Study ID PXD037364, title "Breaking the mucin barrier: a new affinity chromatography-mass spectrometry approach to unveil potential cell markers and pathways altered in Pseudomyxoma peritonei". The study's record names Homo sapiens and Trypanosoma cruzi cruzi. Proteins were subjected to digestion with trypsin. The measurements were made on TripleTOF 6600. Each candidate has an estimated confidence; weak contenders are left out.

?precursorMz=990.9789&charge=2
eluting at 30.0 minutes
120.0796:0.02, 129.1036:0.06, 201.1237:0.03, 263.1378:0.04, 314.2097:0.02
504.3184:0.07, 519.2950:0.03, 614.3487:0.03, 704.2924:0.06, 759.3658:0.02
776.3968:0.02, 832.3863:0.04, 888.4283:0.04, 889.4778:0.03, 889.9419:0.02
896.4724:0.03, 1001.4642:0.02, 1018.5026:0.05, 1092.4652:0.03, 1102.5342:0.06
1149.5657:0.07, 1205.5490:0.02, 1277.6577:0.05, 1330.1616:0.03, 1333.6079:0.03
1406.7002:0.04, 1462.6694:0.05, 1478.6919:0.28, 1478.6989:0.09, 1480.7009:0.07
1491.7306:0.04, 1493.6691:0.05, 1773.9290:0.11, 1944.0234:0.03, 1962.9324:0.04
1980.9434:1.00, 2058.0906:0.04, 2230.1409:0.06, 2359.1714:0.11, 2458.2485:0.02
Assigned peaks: 1980.9434 (precursor); 1149.5657 (y9); 704.2924 (b6); 129.1036 (y1-H2O); 1277.6577 (y10); 1462.6694 (b12); 832.3863 (b7); 1406.7002 (y11); 889.4778 (y7); 1333.6079 (b11); 519.2950 (y4); 1092.4652 (b9); 889.9419 (y14++); 1205.5490 (b10); 776.3968 (y6); 759.3658 (y6-NH3)
Peptide candidates:
#1 AMKDEEKMELQEMQLK (prob. 0.50)
#2 AMKDEEKMEIQEMQLK (prob. 0.50)
The sequence fits with Ile and with Leu.
Observed mass: 1979.943 Da